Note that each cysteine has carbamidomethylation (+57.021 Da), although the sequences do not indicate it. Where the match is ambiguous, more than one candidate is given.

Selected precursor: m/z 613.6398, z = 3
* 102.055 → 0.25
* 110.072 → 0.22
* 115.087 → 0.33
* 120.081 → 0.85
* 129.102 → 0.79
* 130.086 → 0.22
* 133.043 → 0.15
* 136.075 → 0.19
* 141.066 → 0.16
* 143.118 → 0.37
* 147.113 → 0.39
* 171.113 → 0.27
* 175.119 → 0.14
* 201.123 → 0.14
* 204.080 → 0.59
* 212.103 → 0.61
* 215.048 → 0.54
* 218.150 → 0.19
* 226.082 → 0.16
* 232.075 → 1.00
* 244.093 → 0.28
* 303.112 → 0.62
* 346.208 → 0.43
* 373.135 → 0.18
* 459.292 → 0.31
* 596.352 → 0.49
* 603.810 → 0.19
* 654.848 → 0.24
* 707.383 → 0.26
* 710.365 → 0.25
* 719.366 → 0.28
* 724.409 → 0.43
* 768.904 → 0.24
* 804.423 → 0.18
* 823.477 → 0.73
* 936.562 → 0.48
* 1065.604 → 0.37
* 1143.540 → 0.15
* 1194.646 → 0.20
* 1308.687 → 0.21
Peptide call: ACAVENEELVQHLGAAK (confident, 99%)
Molecular formula: C77H127N23O27S
Share of listed intensity explained: 78%
Backbone bonds with an ion: 14 of 16
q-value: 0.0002
From protein: Trafficking kinesin-binding protein 1 (TRAK1, Q9UPV9)
Position in protein: 300-316
Residues whose order the peaks leave open: A1-C2, G14-A15
Assignments:
* 102.055 → 0.25 <imm(E)>
* 110.072 → 0.22 <imm(H)>
* 115.087 → 0.33 <n/a>
* 120.081 → 0.85 <n/a>
* 129.102 → 0.79 <y1-H2O>
* 130.086 → 0.22 <y1-NH3>
* 133.043 → 0.15 <imm(C(cam))>
* 136.075 → 0.19 <n/a>
* 141.066 → 0.16 <n/a>
* 143.118 → 0.37 <internal AV-CO>
* 147.113 → 0.39 <y1>
* 171.113 → 0.27 <internal AV>
* 175.119 → 0.14 <n/a>
* 201.123 → 0.14 <y2-NH3>
* 204.080 → 0.59 <a2>
* 212.103 → 0.61 <n/a>
* 215.048 → 0.54 <n/a>
* 218.150 → 0.19 <y2>
* 226.082 → 0.16 <internal EN-H2O>
* 232.075 → 1.00 <b2>
* 244.093 → 0.28 <internal EN>
* 303.112 → 0.62 <b3>
* 346.208 → 0.43 <y4>
* 373.135 → 0.18 <internal ENE>
* 459.292 → 0.31 <y5>
* 596.352 → 0.49 <y6>
* 603.810 → 0.19 <n/a>
* 654.848 → 0.24 <y12(2+)>
* 707.383 → 0.26 <y7-NH3>
* 710.365 → 0.25 <y13-H2O(2+)>
* 719.366 → 0.28 <y13(2+)>
* 724.409 → 0.43 <y7>
* 768.904 → 0.24 <y14(2+)>
* 804.423 → 0.18 <y15(2+)>
* 823.477 → 0.73 <y8>
* 936.562 → 0.48 <y9>
* 1065.604 → 0.37 <y10>
* 1143.540 → 0.15 <n/a>
* 1194.646 → 0.20 <y11>
* 1308.687 → 0.21 <y12>

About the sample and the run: The origin of the sample is Homo sapiens. Experimental condition: material: right atrium biopsy; clinical group: mitral valve regurgitation; fraction: 1. Proteins were subjected to digestion with trypsin. The mass spectrometer used was Q Exactive, with HCD as the fragmentation method.